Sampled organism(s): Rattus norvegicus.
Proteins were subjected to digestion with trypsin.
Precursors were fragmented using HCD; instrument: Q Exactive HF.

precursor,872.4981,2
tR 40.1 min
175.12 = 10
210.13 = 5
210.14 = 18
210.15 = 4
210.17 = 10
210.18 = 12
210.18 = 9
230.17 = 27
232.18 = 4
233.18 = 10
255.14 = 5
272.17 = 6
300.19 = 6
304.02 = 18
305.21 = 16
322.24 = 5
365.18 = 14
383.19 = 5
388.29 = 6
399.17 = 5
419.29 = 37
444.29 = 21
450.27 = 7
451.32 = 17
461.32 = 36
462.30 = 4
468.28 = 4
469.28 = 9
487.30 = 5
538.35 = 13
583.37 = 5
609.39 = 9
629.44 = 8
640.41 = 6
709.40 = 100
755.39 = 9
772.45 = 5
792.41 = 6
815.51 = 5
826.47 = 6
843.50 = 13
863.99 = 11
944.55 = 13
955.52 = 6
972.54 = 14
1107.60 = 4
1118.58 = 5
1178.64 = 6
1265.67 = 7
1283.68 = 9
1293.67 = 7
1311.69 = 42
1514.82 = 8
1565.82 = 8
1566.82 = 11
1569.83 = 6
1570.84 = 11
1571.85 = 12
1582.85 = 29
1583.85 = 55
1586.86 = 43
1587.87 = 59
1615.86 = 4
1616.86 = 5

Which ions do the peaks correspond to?
451.32: y1+ | 538.35: y2+ | 609.39: y3+ | 772.45: y4+ | 1283.68: y9+ | 461.32: b1+ | 843.50: b5+ | 972.54: b6+ | 1293.67: b9+ | 1265.67: y9-H2O+ | 640.41: b3-NH3+ | 826.47: b5-NH3+ | 955.52: b6-NH3+ | 1118.58: b7-NH3+ | 629.44: a3+ | 815.51: a5+ | 944.55: a6+ | 863.99: precursor-NH3++ | 305.21: tag ion

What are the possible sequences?
(tmtpro)-RPVGEEYASK(tmtpro)
ID confidence: 0.99

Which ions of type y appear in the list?
y1, y2, y3, y4 and y9.

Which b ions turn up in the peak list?
b1, b5, b6 and b9.